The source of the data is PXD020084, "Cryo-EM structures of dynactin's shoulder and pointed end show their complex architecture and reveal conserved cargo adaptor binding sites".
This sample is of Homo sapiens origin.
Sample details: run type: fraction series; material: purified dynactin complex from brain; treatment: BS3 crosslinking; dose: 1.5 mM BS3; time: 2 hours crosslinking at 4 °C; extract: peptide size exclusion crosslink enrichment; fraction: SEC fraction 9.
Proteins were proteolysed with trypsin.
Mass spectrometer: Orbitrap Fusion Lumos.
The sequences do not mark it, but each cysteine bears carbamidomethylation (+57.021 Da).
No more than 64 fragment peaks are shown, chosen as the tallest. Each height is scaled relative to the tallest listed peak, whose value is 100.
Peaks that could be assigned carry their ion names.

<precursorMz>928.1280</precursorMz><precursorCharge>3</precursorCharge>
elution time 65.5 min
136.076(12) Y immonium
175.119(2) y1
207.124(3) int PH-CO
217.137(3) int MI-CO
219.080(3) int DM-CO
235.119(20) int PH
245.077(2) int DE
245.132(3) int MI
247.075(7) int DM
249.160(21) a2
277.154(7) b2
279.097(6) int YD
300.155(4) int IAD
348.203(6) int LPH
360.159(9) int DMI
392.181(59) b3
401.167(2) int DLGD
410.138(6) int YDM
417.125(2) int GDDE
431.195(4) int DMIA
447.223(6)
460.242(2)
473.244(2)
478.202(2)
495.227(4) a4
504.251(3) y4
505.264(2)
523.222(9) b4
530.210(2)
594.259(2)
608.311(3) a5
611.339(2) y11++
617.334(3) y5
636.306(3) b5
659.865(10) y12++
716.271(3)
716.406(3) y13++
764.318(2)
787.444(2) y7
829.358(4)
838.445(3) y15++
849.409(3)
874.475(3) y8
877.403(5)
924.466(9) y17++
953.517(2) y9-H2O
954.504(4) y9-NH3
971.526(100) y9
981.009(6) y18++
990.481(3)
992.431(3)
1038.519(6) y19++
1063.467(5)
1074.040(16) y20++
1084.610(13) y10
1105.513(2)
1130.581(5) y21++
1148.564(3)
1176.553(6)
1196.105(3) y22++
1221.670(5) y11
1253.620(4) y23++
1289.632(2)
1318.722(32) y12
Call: LYDMIADLGDDELPHIPSGIINQSR
Est. probability: 99%
Other candidates: none found
Molecular formula: C121H192N32O41S; Theoretical neutral mass: 2781.3643 Da; Explained intensity: 88%; Cleavages seen: 18 of 24; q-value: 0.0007; Protein's organism: Homo sapiens; Precursor neutral mass: 2781.362 Da; Order taken from the database: L1-Y2, G9-D10, D11-E12, G19-I20, N22-S24